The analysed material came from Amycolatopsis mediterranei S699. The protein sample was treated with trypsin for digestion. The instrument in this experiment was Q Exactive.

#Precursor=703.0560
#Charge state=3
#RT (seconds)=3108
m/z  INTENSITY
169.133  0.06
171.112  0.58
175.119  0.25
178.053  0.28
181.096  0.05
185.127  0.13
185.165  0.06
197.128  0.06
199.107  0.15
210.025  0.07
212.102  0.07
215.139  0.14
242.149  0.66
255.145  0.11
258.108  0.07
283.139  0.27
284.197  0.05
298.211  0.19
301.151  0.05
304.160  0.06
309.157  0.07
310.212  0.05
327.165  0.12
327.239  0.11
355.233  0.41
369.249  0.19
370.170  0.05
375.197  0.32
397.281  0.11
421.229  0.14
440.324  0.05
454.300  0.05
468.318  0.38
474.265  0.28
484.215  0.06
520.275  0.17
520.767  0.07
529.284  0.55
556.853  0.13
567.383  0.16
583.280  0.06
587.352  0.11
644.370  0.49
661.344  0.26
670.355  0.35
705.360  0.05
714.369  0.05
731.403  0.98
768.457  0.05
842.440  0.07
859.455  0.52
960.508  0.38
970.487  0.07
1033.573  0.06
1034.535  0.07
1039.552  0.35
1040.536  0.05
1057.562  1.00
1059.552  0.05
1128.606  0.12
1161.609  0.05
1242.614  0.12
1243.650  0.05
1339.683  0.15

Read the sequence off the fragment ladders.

Taking the precursor at m/z 703.0560 with its charge of 3+, we get a neutral mass of 2106.146 Da.

Reading from the C-terminal end, the y series starts at water plus a proton (19.018):
y1 175.119: +156.101 = R
y2 304.160: +129.041 = E
y3 375.197: +71.037 = A
y4 474.265: +99.068 = V
y5 587.352: +113.087 = L/I
y6 644.370: +57.018 = G
y7 731.403: +87.033 = S
y8 859.455: +128.052 = Q
y9 960.508: +101.053 = T
y10 1057.562: +97.054 = P
y11 1128.606: +71.044 = A
y? 1339.683: +211.077 = a gap consistent with N + P
Between the last y ion and the whole peptide (MH+): 767.47 = a gap that this step does not resolve

The b ladder begins at 1.007 (a proton) and is read from the N-terminus:
b2 171.112: +170.105 = a gap consistent with A + V, or G + L/I
b3 242.149: +71.037 = A
b4 355.233: +113.084 = L/I
b5 468.318: +113.085 = L/I
b6 567.383: +99.065 = V
b8 768.457: +201.074 = a gap consistent with N + S

What the steps support is [170.105 Da]ALLV[201.074 Da][211.077 Da]APTQSGLVAER; they leave the rest open. Mass does not tell L from I, so L stands for either.

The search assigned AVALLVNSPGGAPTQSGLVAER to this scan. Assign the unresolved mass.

170.105 Da is AV, whose residues add up to 170.106.
201.074 Da is NS, whose residues add up to 201.075.
211.077 Da is PGG, whose residues add up to 211.096.
The peptide's calculated mass is 2106.143 Da.

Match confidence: 0.99
Matched peaks:
- 1057.56: y10
- 731.40: y7
- 242.15: b3
- 171.11: b2
- 529.28: y10²⁺
- 859.46: y8
- 644.37: y6
- 355.23: b4
- 960.51: y9
- 468.32: b5
- 1039.55: y10-H2O
- 670.36: y14²⁺
- 375.20: y3
- 474.27: y4
- 283.14: internal-PGGA
- 661.34: y14-H2O²⁺
- 175.12: y1
- 298.21: internal-ALL
- 520.28: y10-H2O²⁺
- 567.38: b6
- 199.11: internal-PT
- 1339.68: y14
- 421.23: y8-H2O²⁺
- 185.13: internal-AL
- 327.17: internal-PTQ
- 1128.61: y11
- 397.28: internal-VALL
- 327.24: a4
- 587.35: y5
- 212.10: internal-PGG
- 842.44: y8-NH3
- 309.16: internal-PTQ-H2O
- 520.77: y10-NH3²⁺
- 304.16: y2
- 1033.57: b12-NH3
- 284.20: internal-VAL
- 440.32: a5
- 301.15: internal-VNS
- 181.10: internal-PT-H2O
- 768.46: b8
- 705.36: y15-NH3²⁺
- 1040.54: y10-NH3
- 714.37: y7-NH3